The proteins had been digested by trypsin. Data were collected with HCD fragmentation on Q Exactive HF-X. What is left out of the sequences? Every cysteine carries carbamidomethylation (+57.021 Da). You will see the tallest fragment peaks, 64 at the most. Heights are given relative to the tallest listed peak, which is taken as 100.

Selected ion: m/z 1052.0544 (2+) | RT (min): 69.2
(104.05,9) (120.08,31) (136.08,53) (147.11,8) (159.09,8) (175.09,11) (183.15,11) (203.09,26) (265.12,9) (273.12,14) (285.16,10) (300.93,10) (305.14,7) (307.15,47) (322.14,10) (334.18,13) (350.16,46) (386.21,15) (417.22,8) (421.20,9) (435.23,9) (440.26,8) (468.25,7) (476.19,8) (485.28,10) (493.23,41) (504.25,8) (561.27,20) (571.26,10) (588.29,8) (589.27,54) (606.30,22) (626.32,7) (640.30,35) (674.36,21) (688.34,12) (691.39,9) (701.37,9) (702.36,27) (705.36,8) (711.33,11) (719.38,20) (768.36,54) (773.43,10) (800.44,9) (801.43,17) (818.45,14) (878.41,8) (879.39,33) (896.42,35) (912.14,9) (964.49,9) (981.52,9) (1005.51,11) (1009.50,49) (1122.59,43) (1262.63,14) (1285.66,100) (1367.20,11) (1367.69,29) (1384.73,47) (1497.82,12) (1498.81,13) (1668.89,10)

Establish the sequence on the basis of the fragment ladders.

The precursor sits at m/z 1052.0544 with charge 2+, so the neutral mass is 2102.094 Da.

y fragments, read from the C-terminus, starting with one water and one proton (19.018):
y1 147.11: +128.09 = K
y2 307.15: +160.04 = C(+57.02)
y3 493.23: +186.08 = W
y4 640.30: +147.07 = F
y5 711.33: +71.03 = A
y6 768.36: +57.03 = G
y7 896.42: +128.06 = Q
y8 1009.50: +113.08 = L/I
y9 1122.59: +113.09 = L/I
y10 1285.66: +163.07 = Y
y11 1384.73: +99.07 = V
y12 1497.82: +113.09 = L/I
y14 1668.89: +171.07 = a gap that could be G + N
The whole peptide (MH+) lies 434.21 above the last y ion, matching a gap of unknown composition

Beginning at a proton (1.007), read the b ions from the N-terminus:
b ion 334.18: +333.17 = a gap of unknown composition
b ion 435.23: +101.05 = T
b ion 606.30: +171.07 = a gap that could be G + N
b ion 719.38: +113.08 = L/I
b ion 818.45: +99.07 = V
b ion 981.52: +163.07 = Y

Sequence with mass gaps: <gap 333.17>T<gap 171.07>LVYLLQGAFWCK. Leu and Ile weigh the same, so both are written L.

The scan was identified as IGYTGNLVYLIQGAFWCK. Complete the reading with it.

IGY weighs 333.169, for the gap of 333.17.
GN weighs 171.064, for the gap of 171.07.
Peptide mass: 2102.066 Da (calculated).

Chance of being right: 0.99
Ions assigned:
120.08 immonium F
136.08 immonium Y
147.11 y_1
159.09 immonium W
265.12 internal YT
273.12 internal TGN
285.16 internal GNL
307.15 y_2
322.14 internal GYT
334.18 b_3
386.21 internal TGNL
417.22 b_4-H2O
435.23 b_4
493.23 y_3
588.29 b_6-H2O
589.27 b_6-NH3
606.30 b_6
640.30 y_4
691.39 a_7
701.37 b_7-H2O
702.36 b_7-NH3
711.33 y_5
719.38 b_7
768.36 y_6
800.44 b_8-H2O
801.43 b_8-NH3
818.45 b_8
879.39 y_7-NH3
896.42 y_7
964.49 b_9-NH3
981.52 b_9
1009.50 y_8
1122.59 y_9
1285.66 y_10
1367.69 y_11-NH3
1384.73 y_11
1497.82 y_12
1498.81 y_12 isotope
1668.89 y_14